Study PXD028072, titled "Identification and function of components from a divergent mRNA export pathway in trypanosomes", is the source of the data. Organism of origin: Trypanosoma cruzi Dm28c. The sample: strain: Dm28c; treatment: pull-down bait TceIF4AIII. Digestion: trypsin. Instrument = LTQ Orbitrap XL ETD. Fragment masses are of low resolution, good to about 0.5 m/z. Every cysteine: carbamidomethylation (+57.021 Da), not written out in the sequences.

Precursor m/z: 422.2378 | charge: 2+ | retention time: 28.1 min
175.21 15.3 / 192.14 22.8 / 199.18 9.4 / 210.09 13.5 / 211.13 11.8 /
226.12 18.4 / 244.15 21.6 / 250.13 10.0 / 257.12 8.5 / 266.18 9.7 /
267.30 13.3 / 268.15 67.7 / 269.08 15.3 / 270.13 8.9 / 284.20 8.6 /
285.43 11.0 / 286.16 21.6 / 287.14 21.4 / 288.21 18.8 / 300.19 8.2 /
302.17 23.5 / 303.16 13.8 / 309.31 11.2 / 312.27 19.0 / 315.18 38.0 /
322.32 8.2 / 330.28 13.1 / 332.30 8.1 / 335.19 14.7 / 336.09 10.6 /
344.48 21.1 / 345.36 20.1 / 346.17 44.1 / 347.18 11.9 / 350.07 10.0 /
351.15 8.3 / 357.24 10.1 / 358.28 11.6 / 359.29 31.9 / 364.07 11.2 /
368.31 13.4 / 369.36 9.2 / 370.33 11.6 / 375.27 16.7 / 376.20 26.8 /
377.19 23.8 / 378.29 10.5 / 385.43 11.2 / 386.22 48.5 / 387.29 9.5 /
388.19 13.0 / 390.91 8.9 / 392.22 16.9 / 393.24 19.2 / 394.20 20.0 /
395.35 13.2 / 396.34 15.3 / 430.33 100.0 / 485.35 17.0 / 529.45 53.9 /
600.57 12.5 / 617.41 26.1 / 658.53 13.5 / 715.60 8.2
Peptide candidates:
- AGDAVAALR, 0.99
PTMs: none | Elemental formula: C35H62N12O12 | Calculated mass: 842.4610 Da | Precursor error: +0.0 ppm | Protein match: Plasma membrane ATPase (TCDM_05654, V5BDL7) | Position in protein: 103-111 | Species: Trypanosoma cruzi | Observed mass: 842.461 Da | Order not shown by the fragments: A1-D3
Annotation: 175.21 [y1] | 226.12 [b3-H2O] | 244.15 [b3] | 288.21 [y2] | 315.18 [b4] | 359.29 [y3] | 430.33 [y4] | 485.35 [b6] | 529.45 [y5]